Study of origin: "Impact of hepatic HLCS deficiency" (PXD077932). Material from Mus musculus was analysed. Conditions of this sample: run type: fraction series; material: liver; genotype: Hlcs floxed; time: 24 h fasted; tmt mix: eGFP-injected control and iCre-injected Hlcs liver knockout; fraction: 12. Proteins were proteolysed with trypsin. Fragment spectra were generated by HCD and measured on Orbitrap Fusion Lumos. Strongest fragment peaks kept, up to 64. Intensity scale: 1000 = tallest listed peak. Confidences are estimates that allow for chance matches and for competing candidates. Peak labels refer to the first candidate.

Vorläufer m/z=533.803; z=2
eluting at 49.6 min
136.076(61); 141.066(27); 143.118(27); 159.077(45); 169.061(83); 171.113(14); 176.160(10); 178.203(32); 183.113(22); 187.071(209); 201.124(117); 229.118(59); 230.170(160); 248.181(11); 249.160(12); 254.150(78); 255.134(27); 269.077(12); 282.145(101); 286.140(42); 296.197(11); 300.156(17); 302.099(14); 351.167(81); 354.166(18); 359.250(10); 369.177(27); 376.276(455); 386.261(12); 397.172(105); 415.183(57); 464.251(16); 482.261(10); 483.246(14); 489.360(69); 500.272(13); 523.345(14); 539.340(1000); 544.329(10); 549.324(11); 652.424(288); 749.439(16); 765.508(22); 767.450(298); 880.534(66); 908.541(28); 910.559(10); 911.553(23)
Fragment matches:
539.340  y2
376.276  y1
767.450  y4
652.424  y3
187.071  b2
230.170  whole tag
201.124  int. LD-CO
397.172  b4-H2O
282.145  b3-H2O
169.061  b2-H2O
880.534  y5
136.076  Imm-Y
229.118  int. LD
415.183  b4
159.077  a2
286.140  int. GLD
143.118  int. GL-CO
300.156  b3
749.439  y4-H2O
171.113  int. GL
359.250  y1-NH3
Assignment: EGLDIYK[+229.1629]
Posterior probability: 98%
PTMs: a TMT 6/10/11-plex tag on K7
Calculated mass: 1065.5909 Da
Intensity explained: 84%
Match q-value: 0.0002
Protein: Phosphatidylinositol-binding clathrin assembly protein (Picalm, Q7M6Y3)
Location: 232-238
Species: Mus musculus
Observed mass: 1065.591 Da